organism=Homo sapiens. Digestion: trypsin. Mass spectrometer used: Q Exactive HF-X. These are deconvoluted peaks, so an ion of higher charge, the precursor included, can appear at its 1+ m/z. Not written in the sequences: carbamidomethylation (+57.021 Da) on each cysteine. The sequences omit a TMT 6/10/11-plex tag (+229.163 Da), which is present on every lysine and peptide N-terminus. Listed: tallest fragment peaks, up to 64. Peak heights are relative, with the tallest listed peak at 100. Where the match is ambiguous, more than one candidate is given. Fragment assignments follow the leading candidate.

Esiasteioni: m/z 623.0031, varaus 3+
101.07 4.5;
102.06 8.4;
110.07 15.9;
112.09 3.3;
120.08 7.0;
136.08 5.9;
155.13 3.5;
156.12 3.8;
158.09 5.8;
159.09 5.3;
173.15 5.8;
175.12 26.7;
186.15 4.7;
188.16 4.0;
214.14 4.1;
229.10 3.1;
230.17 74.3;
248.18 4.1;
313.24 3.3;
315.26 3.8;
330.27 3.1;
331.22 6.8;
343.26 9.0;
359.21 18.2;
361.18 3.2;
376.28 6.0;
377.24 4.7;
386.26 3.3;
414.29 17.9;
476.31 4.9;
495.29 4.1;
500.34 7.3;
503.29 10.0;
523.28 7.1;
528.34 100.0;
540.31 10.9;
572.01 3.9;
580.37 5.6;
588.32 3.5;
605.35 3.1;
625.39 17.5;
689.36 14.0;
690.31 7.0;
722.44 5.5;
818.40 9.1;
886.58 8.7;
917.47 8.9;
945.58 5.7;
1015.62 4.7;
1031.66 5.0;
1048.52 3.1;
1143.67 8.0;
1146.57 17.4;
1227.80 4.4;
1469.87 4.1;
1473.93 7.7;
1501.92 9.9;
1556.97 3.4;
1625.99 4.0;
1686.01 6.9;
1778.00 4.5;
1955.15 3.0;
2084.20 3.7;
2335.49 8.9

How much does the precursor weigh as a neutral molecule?
The value is 1865.987 Da, the product of (m/z − 1.00728) and 3.

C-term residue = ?
R, arginine.

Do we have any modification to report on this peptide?
Negative.

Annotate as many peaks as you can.
y1 = 175.12, y5 = 503.29, y7 = 689.36, y8 = 818.40, y9 = 917.47, y10 = 1048.52, b1 = 343.26, b2 = 414.29, b3 = 528.34, b4 = 625.39, b5 = 722.44, y1-NH3 = 158.09, a1 = 315.26, a3 = 500.34, imm. E = 102.06, imm. R-NH3 = 112.09, whole tag = 230.17

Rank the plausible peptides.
{"LANPPPMVEGEGLASR": "99%"}

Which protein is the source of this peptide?
Ankyrin-3 (ANK3, Q12955), residues 1030 to 1045.

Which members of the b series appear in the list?
b1, b2, b3, b4 and b5.

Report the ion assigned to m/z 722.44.
The peak at m/z 722.44 is the ion b5, which here means the first 5 residues (LANPP), charge 1+.